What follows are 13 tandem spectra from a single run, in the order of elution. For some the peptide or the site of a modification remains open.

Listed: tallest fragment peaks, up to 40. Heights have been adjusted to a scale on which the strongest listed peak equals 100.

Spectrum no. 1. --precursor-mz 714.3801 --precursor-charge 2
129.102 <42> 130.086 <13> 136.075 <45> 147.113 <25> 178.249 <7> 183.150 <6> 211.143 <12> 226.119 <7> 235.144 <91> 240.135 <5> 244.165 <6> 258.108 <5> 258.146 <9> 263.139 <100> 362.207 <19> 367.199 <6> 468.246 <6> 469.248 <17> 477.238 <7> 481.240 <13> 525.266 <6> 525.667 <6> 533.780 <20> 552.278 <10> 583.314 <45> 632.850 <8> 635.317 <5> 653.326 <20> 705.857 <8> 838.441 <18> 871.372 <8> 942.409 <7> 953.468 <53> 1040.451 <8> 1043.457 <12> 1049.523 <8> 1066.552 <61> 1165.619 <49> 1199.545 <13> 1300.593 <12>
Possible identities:
* YVVLDK[Carbamidomethyl]TANGYK (medium)
Fragment matches: y1-H2O 129.102, y1-NH3 130.086, Imm-Y 136.075, y1 147.113, a2 235.144, b2 263.139, b3 362.207, y3 367.199, y8²⁺ 477.238, y4 481.240, y9-NH3²⁺ 525.266, y9²⁺ 533.780, y5 552.278, y10²⁺ 583.314, y11²⁺ 632.850, y6-H2O 635.317, y6 653.326, y7 838.441, y8 953.468, y9-NH3 1049.523, y9 1066.552, y10 1165.619

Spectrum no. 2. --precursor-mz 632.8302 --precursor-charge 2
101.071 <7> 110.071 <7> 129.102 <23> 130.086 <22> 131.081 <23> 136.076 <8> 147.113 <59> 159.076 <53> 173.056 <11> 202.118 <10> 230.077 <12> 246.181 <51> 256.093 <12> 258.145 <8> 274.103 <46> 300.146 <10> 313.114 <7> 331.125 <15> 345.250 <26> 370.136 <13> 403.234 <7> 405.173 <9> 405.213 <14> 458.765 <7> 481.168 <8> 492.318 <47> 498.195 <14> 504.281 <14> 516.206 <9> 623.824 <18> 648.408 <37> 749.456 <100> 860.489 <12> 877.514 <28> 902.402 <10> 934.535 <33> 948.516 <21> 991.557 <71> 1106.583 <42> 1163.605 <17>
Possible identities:
* TGDGGQTK[Formyl]FVVK (fairly high)
Precursor error: -0.1 ppm
Bond coverage: 11 of 11
Fragment matches: Imm-Q 101.071, y1-H2O 129.102, y1-NH3 130.086, a2 131.081, y1 147.113, b2 159.076, internal-GD 173.056, internal-GDG 230.077, y2 246.181, b3-H2O 256.093, internal-TK[Formyl] 258.145, b3 274.103, b4-H2O 313.114, b4 331.125, y3 345.250, b5-H2O 370.136, internal-K[Formyl]FV 403.234, internal-TK[Formyl]F 405.213, y8-H2O²⁺ 458.765, y4 492.318, b6-H2O 498.195, internal-TK[Formyl]FV 504.281, b6 516.206, precursor-H2O²⁺ 623.824, y5 648.408, y6 749.456, y7-NH3 860.489, y7 877.514, b9-H2O 902.402, y8 934.535, y9 991.557, y10 1106.583, y11 1163.605

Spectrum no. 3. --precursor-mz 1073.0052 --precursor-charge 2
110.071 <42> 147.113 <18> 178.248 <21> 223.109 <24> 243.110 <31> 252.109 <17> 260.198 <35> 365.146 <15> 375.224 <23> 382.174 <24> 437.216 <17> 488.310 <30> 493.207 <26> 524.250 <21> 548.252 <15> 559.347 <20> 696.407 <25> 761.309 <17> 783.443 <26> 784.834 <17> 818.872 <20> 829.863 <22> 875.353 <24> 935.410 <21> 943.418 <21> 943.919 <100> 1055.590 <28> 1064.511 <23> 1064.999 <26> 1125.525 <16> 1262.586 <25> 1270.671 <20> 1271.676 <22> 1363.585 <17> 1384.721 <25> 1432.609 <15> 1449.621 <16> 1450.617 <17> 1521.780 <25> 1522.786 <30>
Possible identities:
* SYNQMHNSEATVSHALDIK (high)
Precursor error: +0.1 ppm
Bond coverage: 12 of 18
Fragment matches: Imm-H 110.071, y1 147.113, a2 223.109, internal-NQ 243.110, internal-HN 252.109, y2 260.198, b3 365.146, y3 375.224, internal-HALD 437.216, y4 488.310, b4 493.207, y5 559.347, y6 696.407, b6 761.309, y7 783.443, b14-H2O²⁺ 784.834, b7 875.353, b17²⁺ 943.418, precursor-NH3²⁺ 1064.511, y12 1270.671, y12 isotope 1271.676, y13 1384.721, b13 1449.621, b13 isotope 1450.617, y14 1521.780, y14 isotope 1522.786

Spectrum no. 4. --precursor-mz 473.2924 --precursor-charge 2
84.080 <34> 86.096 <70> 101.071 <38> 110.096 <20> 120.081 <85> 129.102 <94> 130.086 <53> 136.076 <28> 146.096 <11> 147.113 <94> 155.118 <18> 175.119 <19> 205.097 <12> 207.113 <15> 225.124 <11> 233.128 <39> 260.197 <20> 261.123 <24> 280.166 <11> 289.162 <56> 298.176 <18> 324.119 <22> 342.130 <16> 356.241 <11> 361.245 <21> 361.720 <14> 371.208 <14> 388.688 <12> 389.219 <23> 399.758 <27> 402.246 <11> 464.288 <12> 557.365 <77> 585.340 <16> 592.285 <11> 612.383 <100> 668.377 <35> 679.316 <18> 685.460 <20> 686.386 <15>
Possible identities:
* [Delta:H(2)C(2)]-FSKPVTIK (low)
Fragment matches: Imm-K-NH3 84.080, Imm-L/I 86.096, Imm-F 120.081, y1-H2O 129.102, y1-NH3 130.086, a1 146.096, y1 147.113, a2 233.128, y2 260.197, b2 261.123, internal-PVT-H2O 280.166, internal-PVT 298.176, y3 361.245, b3-H2O 371.208, b3 389.219, precursor-H2O²⁺ 464.288, y5 557.365, b5 585.340, b6-H2O 668.377, y6 685.460, b6 686.386

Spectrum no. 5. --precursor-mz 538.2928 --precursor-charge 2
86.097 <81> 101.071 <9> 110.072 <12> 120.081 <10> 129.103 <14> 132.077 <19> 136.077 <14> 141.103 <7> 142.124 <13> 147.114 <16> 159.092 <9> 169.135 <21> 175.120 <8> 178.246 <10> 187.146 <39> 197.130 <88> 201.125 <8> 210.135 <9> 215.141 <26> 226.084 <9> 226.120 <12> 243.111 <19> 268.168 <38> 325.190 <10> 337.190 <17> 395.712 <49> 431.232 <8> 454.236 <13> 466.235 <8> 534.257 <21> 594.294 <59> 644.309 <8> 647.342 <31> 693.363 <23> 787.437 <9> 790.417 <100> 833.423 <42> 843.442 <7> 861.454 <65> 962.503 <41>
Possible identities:
* ITAPVGAEW[Trp->Kynurenin]K (fairly high)
Precursor error: +0.1 ppm
Bond coverage: 8 of 9
Fragment matches: Imm-L/I 86.097, y1-H2O 129.103, y1 147.114, Imm-W 159.092, a2 187.146, b2-H2O 197.130, b2 215.141, b3-H2O 268.168, internal-APVG 325.190, y2 337.190, y7²⁺ 395.712, y8²⁺ 431.232, internal-PVGAE 454.236, y3 466.235, y5 594.294, internal-PVGAEW[Trp->Kynurenin] 644.309, y6 693.363, y7 790.417, y8-H2O 843.442, y8 861.454, y9 962.503

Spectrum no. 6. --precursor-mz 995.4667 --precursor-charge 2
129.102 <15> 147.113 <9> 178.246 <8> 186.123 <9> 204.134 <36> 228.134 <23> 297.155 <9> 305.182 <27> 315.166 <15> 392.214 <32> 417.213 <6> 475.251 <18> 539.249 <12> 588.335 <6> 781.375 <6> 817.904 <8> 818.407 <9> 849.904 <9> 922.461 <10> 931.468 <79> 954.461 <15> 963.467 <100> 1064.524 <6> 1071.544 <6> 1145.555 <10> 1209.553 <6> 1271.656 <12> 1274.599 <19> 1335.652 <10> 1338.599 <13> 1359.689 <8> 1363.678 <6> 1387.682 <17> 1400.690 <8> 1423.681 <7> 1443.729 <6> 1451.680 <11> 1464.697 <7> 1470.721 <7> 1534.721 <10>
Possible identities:
* LNSFETLM[Dioxidation]RDEIM[Oxidation]GTGK (very low)
Fragment matches: y1-H2O 129.102, y1 147.113, y2-H2O 186.123, y2 204.134, b2 228.134, b3-H2O 297.155, y3 305.182, b3 315.166, precursor-CH4SO²⁺ 963.467, y12-CH4SO 1335.652, y13-CH4SO 1464.697

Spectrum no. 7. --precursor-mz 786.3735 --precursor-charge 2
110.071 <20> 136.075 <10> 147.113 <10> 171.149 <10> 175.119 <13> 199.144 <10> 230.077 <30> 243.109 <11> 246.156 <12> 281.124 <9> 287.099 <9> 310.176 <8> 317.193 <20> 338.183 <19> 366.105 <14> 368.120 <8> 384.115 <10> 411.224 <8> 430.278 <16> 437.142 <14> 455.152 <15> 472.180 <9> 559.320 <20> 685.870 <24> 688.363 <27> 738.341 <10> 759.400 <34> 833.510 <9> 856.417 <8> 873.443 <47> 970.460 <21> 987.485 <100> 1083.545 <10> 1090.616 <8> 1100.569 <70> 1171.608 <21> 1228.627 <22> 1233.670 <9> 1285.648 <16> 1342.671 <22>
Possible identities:
* NN[Deamidated]GGGALNNAEELAAR (fairly high)
Precursor error: -0.7 ppm
Bond coverage: 14 of 15
Fragment matches: y1 175.119, b2 230.077, internal-GGGA 243.109, y2 246.156, b3 287.099, y3 317.193, b5-NH3 384.115, y4 430.278, b6-NH3 455.152, b6 472.180, y5 559.320, y6 688.363, y7 759.400, y8-NH3 856.417, y8 873.443, y9-NH3 970.460, y9 987.485, y10-NH3 1083.545, y10 1100.569, y11 1171.608, y12 1228.627, y13 1285.648, y14 1342.671

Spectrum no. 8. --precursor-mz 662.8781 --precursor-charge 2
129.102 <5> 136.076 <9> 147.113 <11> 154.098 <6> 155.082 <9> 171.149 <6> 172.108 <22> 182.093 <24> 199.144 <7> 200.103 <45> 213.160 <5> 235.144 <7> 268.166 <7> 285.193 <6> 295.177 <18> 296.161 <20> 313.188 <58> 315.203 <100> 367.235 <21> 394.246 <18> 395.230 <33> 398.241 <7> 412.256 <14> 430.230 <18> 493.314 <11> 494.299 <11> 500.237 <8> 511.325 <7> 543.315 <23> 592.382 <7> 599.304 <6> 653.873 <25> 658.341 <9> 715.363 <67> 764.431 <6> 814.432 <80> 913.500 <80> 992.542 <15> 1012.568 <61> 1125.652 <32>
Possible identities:
* QAIVVVGDIDPAK (high)
Precursor error: +1.4 ppm
Bond coverage: 10 of 12
Fragment matches: y1-H2O 129.102, y1 147.113, internal-VV-CO 171.149, a2 172.108, b2-H2O 182.093, internal-VV 199.144, b2 200.103, internal-IV 213.160, a3 285.193, b3-H2O 295.177, b3-NH3 296.161, b3 313.188, y3 315.203, b4-H2O 394.246, b4-NH3 395.230, b4 412.256, y4 430.230, b5-H2O 493.314, b5-NH3 494.299, b5 511.325, y5 543.315, b6-H2O 592.382, precursor-H2O²⁺ 653.873, y6 658.341, y7 715.363, b8-H2O 764.431, y8 814.432, y9 913.500, b10-H2O 992.542, y10 1012.568, y11 1125.652

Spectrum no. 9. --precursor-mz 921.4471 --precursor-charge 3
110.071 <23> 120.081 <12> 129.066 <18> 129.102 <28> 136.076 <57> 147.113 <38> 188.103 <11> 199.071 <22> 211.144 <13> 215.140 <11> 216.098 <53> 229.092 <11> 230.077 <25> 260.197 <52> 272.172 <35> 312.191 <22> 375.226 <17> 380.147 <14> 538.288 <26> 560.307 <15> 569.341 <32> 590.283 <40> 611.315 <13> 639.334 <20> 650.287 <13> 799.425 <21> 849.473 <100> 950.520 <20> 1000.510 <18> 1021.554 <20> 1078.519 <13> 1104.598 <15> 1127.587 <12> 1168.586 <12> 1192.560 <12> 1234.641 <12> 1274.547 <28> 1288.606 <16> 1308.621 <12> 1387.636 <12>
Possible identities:
* TNNN[Deamidated]STLNLQHGGEIM[Oxidation]ATPLTYDIK (very low)
* TNNNSTLN[Deamidated]LQHGGEIM[Oxidation]ATPLTYDIK (very low)
* TNN[Deamidated]NSTLNLQHGGEIM[Oxidation]ATPLTYDIK (very low)
* TNNNSTLNLQ[Deamidated]HGGEIM[Oxidation]ATPLTYDIK (very low)
Fragment matches (first sequence): Imm-H 110.071, y1-H2O 129.102, Imm-Y 136.076, y1 147.113, a2 188.103, b2-NH3 199.071, internal-PL 211.144, internal-TL 215.140, b2 216.098, internal-NN 229.092, internal-NN[Deamidated] 230.077, y2 260.197, internal-TPL 312.191, y3 375.226, internal-TYD 380.147, y4 538.288, internal-PLTYD 590.283, y5 639.334, y7 849.473, y8 950.520, y9 1021.554, y10-CH4SO 1104.598, y10 1168.586, b24²⁺ 1308.621

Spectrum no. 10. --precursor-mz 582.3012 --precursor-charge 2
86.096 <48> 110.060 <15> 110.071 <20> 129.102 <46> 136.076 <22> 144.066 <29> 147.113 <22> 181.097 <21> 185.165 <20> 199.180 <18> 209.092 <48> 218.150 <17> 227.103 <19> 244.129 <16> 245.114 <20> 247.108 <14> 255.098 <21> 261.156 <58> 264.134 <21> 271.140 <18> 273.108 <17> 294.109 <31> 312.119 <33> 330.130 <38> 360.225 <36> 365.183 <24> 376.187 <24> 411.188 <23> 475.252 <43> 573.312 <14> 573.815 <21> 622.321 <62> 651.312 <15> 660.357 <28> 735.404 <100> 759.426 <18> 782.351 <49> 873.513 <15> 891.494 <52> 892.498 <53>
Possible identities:
* [Acetyl]-ETGVLFDVNK (medium)
Fragment matches: Imm-L/I 86.096, y1-H2O 129.102, a1 144.066, y1 147.113, y2-NH3 244.129, a2 245.114, b2-H2O 255.098, y2 261.156, b2 273.108, b3-H2O 312.119, b3 330.130, y3 360.225, internal-LFD 376.187, b4-H2O 411.188, y4 475.252, y5 622.321, y6 735.404, y8 891.494, y8 isotope 892.498

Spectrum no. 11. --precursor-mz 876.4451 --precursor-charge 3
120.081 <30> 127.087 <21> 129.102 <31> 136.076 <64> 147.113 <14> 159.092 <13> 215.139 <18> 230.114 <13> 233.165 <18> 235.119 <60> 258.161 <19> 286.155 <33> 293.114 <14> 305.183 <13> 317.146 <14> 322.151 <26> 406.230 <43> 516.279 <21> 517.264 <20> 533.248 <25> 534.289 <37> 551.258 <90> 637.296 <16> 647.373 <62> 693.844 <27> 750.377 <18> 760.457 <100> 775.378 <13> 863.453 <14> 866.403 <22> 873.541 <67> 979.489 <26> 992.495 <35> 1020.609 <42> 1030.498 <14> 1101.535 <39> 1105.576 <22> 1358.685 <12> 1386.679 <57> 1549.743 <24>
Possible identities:
* LKEIESYEISDDGQFILIQTGTK (fairly high)
Precursor error: -9.2 ppm
Bond coverage: 11 of 22
Fragment matches: Imm-F 120.081, y1-H2O 129.102, Imm-Y 136.076, y1 147.113, internal-QT 230.114, internal-YE 293.114, y3 305.183, y4 406.230, y5-H2O 516.279, y5-NH3 517.264, y5 534.289, y6 647.373, y7 760.457, b7 863.453, y8 873.541, b8 992.495, y9 1020.609, b9 1105.576

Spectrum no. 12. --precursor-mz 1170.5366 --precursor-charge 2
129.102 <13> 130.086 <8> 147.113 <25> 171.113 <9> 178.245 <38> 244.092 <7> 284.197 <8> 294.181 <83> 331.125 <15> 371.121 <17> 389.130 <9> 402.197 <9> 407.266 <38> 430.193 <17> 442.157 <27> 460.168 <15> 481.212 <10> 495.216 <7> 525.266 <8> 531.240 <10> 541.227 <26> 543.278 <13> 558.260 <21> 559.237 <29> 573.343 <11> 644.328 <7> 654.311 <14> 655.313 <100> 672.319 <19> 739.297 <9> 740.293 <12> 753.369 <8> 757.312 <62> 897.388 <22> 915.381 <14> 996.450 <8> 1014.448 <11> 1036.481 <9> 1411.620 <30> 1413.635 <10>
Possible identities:
* ESGDAVLVGTPSAGDTGGNPC[Trioxidation]LFK (low)
Fragment matches: y1-H2O 129.102, y1-NH3 130.086, y1 147.113, internal-AV 171.113, internal-GDA 244.092, internal-AVL 284.197, y2 294.181, internal-SGDA 331.125, b4-H2O 371.121, b4 389.130, y3 407.266, b5-H2O 442.157, b5 460.168, a6 531.240, b6-H2O 541.227, y4 558.260, b6 559.237, a7 644.328, b7-H2O 654.311, y5 655.313, b7 672.319, y14 1411.620

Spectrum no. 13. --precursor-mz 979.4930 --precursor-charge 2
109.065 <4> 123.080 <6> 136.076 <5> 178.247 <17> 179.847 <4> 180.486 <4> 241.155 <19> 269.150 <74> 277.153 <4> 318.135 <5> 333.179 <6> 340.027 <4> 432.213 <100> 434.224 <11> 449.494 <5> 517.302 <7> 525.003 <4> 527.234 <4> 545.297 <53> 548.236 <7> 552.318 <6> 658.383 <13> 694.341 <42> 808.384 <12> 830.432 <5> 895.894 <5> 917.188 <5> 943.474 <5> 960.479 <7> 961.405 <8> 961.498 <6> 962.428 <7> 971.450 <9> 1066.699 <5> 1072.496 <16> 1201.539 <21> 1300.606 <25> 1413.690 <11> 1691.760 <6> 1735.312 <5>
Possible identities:
* [Delta:H(2)C(2)]-IEYLIVETYNPYTADK (fairly high)
Precursor error: -0.3 ppm
Bond coverage: 11 of 15
Fragment matches: Imm-Y 136.076, a2 241.155, b2 269.150, internal-YL 277.153, y3 333.179, b3 432.213, y4 434.224, a4 517.302, b4 545.297, internal-PYTAD 548.236, b5 658.383, y6 694.341, y7 808.384, y8 971.450, y9 1072.496, y10 1201.539, y11 1300.606, y12 1413.690

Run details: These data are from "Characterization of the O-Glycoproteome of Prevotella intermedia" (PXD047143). Organism of origin: Prevotella intermedia ATCC 25611 = DSM 20706. Recorded for this sample: strain: ATCC 25611. The sample was digested using trypsin. Instrument | Orbitrap Fusion Lumos.